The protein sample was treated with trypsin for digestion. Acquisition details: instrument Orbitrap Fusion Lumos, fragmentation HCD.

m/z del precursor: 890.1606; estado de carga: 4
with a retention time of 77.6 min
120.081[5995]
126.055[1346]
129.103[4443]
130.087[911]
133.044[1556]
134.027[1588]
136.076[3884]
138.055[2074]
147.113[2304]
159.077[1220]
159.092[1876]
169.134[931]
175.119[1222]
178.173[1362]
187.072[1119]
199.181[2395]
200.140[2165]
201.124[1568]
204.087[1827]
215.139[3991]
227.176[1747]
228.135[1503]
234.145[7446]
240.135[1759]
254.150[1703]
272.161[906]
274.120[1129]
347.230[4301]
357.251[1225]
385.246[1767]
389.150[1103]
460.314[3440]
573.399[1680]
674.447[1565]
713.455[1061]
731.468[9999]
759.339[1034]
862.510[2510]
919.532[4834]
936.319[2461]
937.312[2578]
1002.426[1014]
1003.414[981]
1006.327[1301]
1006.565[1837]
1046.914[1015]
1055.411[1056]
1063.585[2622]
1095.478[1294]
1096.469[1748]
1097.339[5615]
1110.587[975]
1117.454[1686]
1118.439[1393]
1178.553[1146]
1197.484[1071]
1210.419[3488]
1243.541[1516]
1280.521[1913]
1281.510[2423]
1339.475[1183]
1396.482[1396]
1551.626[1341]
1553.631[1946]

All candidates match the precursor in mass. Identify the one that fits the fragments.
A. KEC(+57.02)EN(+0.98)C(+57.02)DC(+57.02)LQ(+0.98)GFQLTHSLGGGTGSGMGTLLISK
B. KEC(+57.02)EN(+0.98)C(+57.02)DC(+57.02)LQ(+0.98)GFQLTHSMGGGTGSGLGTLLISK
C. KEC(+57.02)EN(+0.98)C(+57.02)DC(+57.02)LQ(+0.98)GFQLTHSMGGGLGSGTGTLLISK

Result: A, KEC(+57.02)EN(+0.98)C(+57.02)DC(+57.02)LQ(+0.98)GFQLTHSLGGGTGSGMGTLLISK. Matched fragment ions of the b and y series: 16 for A, 13 for B and 13 for C.

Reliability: strong, 85%
Could also be: KEC(+57.02)EN(+0.98)C(+57.02)DC(+57.02)LQGFQ(+0.98)LTHSLGGGTGSGMGTLLISK	very weak, 5%
Assignments (top candidate):
m/z 147.113: y1
m/z 234.145: y2
m/z 347.230: y3
m/z 460.314: y4
m/z 573.399: y5
m/z 674.447: y6
m/z 731.468: y7
m/z 862.510: y8
m/z 919.532: y9
m/z 1006.565: y10
m/z 1063.585: y11
m/z 937.312: b7
m/z 1097.339: b8
m/z 1210.419: b9
m/z 1339.475: b10
m/z 1396.482: b11
m/z 129.103: y1-H2O
m/z 130.087: y1-NH3
m/z 713.455: y7-H2O
m/z 240.135: b2-H2O
m/z 1046.914: b17-NH3²⁺
m/z 159.077: int(GT)
m/z 187.072: int(Q(+0.98)G)
m/z 199.181: int(LL-CO)
m/z 201.124: int(SL)
m/z 215.139: int(LT)
m/z 227.176: int(LL)
m/z 228.135: int(LGG)
m/z 254.150: int(GTL-H2O)
m/z 272.161: int(GTL)
m/z 385.246: int(GTLL)
m/z 389.150: int(DC(+57.02)L)
m/z 120.081: F immonium
m/z 133.044: C(cam) immonium